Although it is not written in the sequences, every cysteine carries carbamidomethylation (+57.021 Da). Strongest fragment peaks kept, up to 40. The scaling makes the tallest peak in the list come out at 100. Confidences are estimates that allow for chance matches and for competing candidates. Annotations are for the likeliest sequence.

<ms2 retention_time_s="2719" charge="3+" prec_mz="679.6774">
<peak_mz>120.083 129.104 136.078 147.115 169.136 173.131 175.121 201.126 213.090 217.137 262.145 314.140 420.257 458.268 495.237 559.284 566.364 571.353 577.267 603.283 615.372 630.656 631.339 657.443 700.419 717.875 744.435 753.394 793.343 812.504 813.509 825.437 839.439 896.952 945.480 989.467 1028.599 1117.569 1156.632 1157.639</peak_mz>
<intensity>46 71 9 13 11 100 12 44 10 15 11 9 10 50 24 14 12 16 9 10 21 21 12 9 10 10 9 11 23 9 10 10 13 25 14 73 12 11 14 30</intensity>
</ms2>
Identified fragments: [(175.12, "y1 +R"), (577.27, "y5"), (793.34, "y7 +SE"), (989.47, "y9 +PV"), (495.24, "y9++"), (1117.57, "y10 +K"), (559.28, "y10++"), (717.88, "y13++ +FAV"), (753.39, "y14++ +A"), (839.44, "y16++ +TA"), (896.95, "y17++ +D"), (945.48, "y18++ +P"), (630.66, "y18+++"), (603.28, "b6"), (217.14, "a2"), (314.14, "internal PDT"), (120.08, "Imm-F")]
Best candidate: FPDTAAFAVKPVSEEGSER - almost certain
Explained intensity: 40% | Backbone bonds with an ion: 10 of 18 | Protein: Isocitrate dehydrogenase [NADP] (icd, A0A1D2KYG9) | Residues: 180-198 | Measured neutral mass: 2036.010 Da

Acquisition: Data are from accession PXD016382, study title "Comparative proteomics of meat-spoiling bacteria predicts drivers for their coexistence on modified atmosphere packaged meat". Protein cleavage by trypsin. The spectra come from Q Exactive HF-X, and fragmentation was by HCD.